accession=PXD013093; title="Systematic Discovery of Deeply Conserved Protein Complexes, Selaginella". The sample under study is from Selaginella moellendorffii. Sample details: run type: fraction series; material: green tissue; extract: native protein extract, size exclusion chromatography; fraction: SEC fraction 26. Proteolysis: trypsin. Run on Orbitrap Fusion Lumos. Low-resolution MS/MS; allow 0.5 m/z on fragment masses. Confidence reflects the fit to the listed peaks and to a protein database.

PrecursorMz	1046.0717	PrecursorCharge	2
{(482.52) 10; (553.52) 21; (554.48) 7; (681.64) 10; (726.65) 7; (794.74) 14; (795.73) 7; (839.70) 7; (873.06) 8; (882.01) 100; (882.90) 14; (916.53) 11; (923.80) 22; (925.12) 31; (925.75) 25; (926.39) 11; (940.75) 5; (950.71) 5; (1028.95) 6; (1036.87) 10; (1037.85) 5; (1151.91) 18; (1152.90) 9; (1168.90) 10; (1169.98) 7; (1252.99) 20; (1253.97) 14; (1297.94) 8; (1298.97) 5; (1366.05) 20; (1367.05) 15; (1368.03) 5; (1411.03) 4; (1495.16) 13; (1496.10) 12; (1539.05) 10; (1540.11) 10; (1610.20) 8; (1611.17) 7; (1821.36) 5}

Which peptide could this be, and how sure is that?
LESPGLELTDIELQAPIPR
Posterior probability: 99%

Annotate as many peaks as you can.
y17(2+) 925.12, y8 923.80, y5 553.52, y11 1252.99, y12 1366.05, y10 1151.91, y12 M+1 1367.05, y11 M+1 1253.97, y7 794.74, y13 1495.16, y13 M+1 1496.10, y6 681.64, y4 482.52, b14 M+1 1540.11, b11 1168.90, b14 1539.05, y9 1036.87, y10 M+1 1152.90, b12 1297.94, b15 1610.20, b8 839.70, b11 M+1 1169.98, b15 M+1 1611.17, b7 726.65, y5 M+1 554.48, b12 M+1 1298.97, b9 940.75, b13 1411.03

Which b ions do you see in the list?
b7, b8, b9, b11, b12, b13, b14 and b15.

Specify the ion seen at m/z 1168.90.
m/z 1168.90 is b11: the first 11 residues (LESPGLELTDI), charge 1+.

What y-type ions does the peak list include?
y4, y5, y6, y7, y8, y9, y10, y11, y12, y13 and y17.

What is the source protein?
Fumarylacetoacetase-like C-terminal domain-containing protein (SELMODRAFT_176092, D8S1E2), residues 55 to 73 (other genes whose proteins hold it: 1).